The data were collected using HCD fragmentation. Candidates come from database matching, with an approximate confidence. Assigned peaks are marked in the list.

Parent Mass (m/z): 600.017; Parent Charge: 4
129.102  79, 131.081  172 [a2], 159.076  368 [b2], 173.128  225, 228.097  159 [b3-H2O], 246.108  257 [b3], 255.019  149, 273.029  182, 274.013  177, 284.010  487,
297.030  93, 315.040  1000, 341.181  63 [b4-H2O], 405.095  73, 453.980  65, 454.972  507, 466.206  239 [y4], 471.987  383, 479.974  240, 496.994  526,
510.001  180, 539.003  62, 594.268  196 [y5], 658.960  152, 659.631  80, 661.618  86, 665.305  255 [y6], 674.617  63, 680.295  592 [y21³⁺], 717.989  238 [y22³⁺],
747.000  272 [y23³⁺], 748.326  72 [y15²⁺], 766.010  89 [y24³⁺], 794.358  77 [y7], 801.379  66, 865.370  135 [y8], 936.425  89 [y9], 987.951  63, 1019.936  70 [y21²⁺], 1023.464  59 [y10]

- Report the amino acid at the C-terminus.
  R, arginine.

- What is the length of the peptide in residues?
  Number of residues: 25.

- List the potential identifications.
  TGSLGGGEDKGDGDKSAAEAQGM(ox)SR, 0.99

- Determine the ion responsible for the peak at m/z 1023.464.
  The m/z 1023.464 peak is y10, meaning the last 10 residues (SAAEAQGMSR), charge 1+.

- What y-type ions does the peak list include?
  y4, y5, y6, y7, y8, y9, y10, y15, y21, y22, y23 and y24.